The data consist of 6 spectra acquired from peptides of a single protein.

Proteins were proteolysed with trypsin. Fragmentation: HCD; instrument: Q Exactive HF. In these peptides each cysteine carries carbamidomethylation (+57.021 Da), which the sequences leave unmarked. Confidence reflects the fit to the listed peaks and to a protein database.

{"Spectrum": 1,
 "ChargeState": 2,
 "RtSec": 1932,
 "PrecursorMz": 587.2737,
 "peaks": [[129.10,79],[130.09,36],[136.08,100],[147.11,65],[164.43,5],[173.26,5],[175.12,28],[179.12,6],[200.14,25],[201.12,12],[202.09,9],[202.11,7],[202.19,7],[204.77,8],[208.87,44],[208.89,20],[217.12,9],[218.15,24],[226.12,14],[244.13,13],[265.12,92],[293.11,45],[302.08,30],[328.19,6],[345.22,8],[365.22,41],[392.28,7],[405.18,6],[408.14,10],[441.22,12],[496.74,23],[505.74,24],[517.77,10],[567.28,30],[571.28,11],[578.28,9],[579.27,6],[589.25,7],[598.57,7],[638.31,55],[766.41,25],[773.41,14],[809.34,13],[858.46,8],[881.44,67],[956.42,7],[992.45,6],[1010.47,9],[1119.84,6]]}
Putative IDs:
1. YEDKASDFAK (firm)
Matched peaks:
129.10 → y_1-H2O
130.09 → y_1-NH3
136.08 → imm. Y
147.11 → y_1
200.14 → y_2-H2O
201.12 → y_2-NH3
218.15 → y_2
244.13 → internal DK
265.12 → a_2
293.11 → b_2
365.22 → y_3
408.14 → b_3
441.22 → y_8++
496.74 → y_9-H2O++
505.74 → y_9++
567.28 → y_5
578.28 → prec-H2O++
638.31 → y_6
766.41 → y_7
809.34 → b_7
881.44 → y_8
1010.47 → y_9

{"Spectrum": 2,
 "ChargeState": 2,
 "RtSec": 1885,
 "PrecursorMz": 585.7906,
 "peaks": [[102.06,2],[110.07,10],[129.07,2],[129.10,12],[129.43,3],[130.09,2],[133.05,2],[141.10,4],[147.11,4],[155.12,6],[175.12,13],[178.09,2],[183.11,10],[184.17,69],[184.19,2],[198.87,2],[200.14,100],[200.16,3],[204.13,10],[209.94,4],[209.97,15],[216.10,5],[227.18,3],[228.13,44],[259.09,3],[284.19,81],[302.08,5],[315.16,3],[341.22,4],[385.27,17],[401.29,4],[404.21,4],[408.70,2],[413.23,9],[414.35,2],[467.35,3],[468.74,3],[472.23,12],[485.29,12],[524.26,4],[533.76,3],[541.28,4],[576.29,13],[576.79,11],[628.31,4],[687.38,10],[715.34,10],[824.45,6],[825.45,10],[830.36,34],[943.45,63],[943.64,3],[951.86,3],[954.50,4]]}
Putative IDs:
1. NIIDSSHAEGK (firm)
Matched peaks:
102.06 → imm. E
110.07 → imm. H
129.10 → y_1-H2O
130.09 → y_1-NH3
147.11 → y_1
200.14 → a_2
204.13 → y_2
227.18 → internal II
228.13 → b_2
315.16 → y_3-H2O
341.22 → b_3
404.21 → y_4
472.23 → y_9++
541.28 → y_5
576.79 → prec-H2O++
628.31 → y_6
715.34 → y_7
830.36 → y_8
943.45 → y_9

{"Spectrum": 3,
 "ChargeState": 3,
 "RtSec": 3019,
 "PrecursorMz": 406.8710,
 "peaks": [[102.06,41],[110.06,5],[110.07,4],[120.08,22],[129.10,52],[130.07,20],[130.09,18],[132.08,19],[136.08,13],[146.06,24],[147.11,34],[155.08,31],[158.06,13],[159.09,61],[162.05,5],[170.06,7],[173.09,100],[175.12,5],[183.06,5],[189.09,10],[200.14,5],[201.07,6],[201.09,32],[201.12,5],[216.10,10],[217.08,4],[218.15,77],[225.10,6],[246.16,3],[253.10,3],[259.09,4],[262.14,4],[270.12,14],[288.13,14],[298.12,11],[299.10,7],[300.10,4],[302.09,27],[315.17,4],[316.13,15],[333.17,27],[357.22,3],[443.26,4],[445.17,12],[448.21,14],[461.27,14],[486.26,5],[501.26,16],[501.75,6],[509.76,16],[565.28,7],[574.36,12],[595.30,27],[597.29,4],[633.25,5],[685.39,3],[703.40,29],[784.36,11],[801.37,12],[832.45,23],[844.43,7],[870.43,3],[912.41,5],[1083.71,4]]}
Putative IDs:
1. AEWEELKDAK (firm)
Matched peaks:
102.06 → imm. E
129.10 → y_1-H2O
130.09 → y_1-NH3
147.11 → y_1
159.09 → imm. W
173.09 → a_2
200.14 → y_2-H2O
201.09 → b_2
201.12 → y_2-NH3
218.15 → y_2
259.09 → internal EE
288.13 → internal EW-CO
298.12 → internal EW-H2O
315.17 → y_3-H2O
316.13 → internal EW
333.17 → y_3
357.22 → internal LKD
443.26 → y_4-H2O
445.17 → internal EWE
461.27 → y_4
486.26 → internal ELKD
501.26 → y_8-NH3++
509.76 → y_8++
565.28 → y_9-H2O++
574.36 → y_5
685.39 → y_6-H2O
703.40 → y_6
832.45 → y_7

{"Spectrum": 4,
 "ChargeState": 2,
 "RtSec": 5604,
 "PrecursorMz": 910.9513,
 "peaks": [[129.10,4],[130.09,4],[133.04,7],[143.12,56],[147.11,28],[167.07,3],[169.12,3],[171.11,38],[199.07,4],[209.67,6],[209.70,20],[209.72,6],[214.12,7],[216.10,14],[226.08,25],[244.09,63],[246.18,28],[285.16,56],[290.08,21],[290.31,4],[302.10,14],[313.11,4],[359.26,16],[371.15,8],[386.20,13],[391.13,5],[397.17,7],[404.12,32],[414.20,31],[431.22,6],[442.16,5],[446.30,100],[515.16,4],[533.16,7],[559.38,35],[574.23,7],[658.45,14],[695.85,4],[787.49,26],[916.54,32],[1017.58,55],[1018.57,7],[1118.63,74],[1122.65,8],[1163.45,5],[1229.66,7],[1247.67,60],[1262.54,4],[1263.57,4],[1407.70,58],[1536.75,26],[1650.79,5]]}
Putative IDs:
1. AVNECETTEEVISLVK (firm)
Matched peaks:
129.10 → y_1-H2O
130.09 → y_1-NH3
133.04 → imm. C(cam)
143.12 → a_2
147.11 → y_1
171.11 → b_2
214.12 → internal VN
216.10 → internal NE-CO
226.08 → internal NE-H2O
244.09 → internal NE
246.18 → y_2
285.16 → b_3
290.08 → internal EC
359.26 → y_3
386.20 → a_4
391.13 → internal CET
397.17 → b_4-NH3
404.12 → internal NEC
414.20 → b_4
446.30 → y_4
533.16 → internal NECE
559.38 → y_5
574.23 → b_5
658.45 → y_6
695.85 → y_12-NH3++
787.49 → y_7
916.54 → y_8
1017.58 → y_9
1118.63 → y_10
1163.45 → b_10
1229.66 → y_11-H2O
1247.67 → y_11
1407.70 → y_12
1536.75 → y_13
1650.79 → y_14

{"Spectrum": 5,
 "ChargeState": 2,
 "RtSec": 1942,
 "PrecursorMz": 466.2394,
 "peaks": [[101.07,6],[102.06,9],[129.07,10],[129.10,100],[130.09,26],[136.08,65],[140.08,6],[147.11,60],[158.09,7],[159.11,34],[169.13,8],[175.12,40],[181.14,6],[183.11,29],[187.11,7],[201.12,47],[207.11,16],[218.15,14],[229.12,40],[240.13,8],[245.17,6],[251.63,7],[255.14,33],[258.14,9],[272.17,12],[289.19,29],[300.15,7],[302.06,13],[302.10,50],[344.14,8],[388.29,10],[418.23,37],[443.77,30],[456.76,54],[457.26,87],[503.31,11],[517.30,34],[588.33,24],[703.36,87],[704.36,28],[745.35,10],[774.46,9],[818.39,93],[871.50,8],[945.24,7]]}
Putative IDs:
1. LDDAVEAAK (firm)
Matched peaks:
102.06 → imm. E
129.10 → y_1-H2O
130.09 → y_1-NH3
147.11 → y_1
201.12 → a_2
218.15 → y_2
229.12 → b_2
289.19 → y_3
300.15 → internal AVE
344.14 → b_3
418.23 → y_4
517.30 → y_5
588.33 → y_6
703.36 → y_7
818.39 → y_8

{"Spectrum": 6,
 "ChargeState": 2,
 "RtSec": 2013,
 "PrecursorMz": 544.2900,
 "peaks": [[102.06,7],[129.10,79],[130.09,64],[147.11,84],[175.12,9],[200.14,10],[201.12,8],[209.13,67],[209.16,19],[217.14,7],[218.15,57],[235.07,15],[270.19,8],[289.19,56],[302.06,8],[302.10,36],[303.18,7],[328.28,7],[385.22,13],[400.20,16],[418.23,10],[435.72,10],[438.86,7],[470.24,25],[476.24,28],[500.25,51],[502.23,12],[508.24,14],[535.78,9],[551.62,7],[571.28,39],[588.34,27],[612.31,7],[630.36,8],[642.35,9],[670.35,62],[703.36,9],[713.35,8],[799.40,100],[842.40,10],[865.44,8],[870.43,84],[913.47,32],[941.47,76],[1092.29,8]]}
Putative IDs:
1. RLDDAVEAAK (firm)
Matched peaks:
102.06 → imm. E
129.10 → y_1-H2O
130.09 → y_1-NH3
147.11 → y_1
200.14 → y_2-H2O
201.12 → y_2-NH3
218.15 → y_2
270.19 → b_2
289.19 → y_3
302.10 → internal DDA
385.22 → b_3
400.20 → b_7++
418.23 → y_4
435.72 → b_8++
500.25 → b_4
535.78 → prec-NH3++
571.28 → b_5
588.34 → y_6
670.35 → b_6
703.36 → y_7
799.40 → b_7
870.43 → b_8
913.47 → y_9-H2O
941.47 → b_9

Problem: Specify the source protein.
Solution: Phosphoenolpyruvate-protein phosphotransferase (BSQ49_08745, A0A3Q8CYZ1, Liquorilactobacillus hordei).

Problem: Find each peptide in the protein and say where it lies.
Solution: RLDDAVEAAK (43-52), LDDAVEAAK (44-52), YEDKASDFAK (241-250), AEWEELKDAK (253-262), NIIDSSHAEGK (489-499), AVNECETTEEVISLVK (554-569).

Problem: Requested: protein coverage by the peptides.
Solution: 57 of 573 amino acid residues (10%).